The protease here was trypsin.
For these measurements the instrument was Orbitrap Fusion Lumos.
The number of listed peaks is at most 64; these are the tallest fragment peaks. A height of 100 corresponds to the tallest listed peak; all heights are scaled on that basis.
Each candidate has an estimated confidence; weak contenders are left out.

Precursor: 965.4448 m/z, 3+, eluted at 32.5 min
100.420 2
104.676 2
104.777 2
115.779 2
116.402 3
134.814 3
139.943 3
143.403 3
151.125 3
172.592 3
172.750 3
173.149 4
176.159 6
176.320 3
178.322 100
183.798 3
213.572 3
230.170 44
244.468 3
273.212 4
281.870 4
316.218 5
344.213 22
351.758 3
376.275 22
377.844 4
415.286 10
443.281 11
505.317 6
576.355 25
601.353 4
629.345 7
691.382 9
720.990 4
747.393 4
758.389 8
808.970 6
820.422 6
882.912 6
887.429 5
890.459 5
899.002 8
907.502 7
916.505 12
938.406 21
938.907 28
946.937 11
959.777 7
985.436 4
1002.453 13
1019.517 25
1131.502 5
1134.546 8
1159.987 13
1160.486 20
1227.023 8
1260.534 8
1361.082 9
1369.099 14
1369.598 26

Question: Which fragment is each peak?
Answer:
* 230.170 = whole tag
* 316.218 = a1
* 344.213 = b1
* 376.275 = y1
* 415.286 = a2
* 443.281 = b2
* 505.317 = y2
* 576.355 = y3
* 601.353 = a4
* 629.345 = b4
* 691.382 = y4
* 758.389 = b5
* 820.422 = y5
* 887.429 = b6
* 938.406 = b15(2+)
* 938.907 = b15(2+) M+1
* 946.937 = y15(2+)
* 985.436 = b7-17
* 1002.453 = b7
* 1019.517 = y7
* 1131.502 = b8
* 1134.546 = y8
* 1159.987 = b19(2+)
* 1160.486 = b19(2+) M+1
* 1260.534 = b9

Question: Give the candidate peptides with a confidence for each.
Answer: (+229.16)-NVGEEEDEERGSAEDAQEDAEK(+229.16)
Estimated confidence: 99%

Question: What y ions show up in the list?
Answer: y1, y2, y3, y4, y5, y7, y8 and y15.

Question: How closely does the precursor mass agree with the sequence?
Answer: Theoretical m/z 965.4440; mass error +0.8 ppm.

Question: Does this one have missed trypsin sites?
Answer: 1 missed, following R10.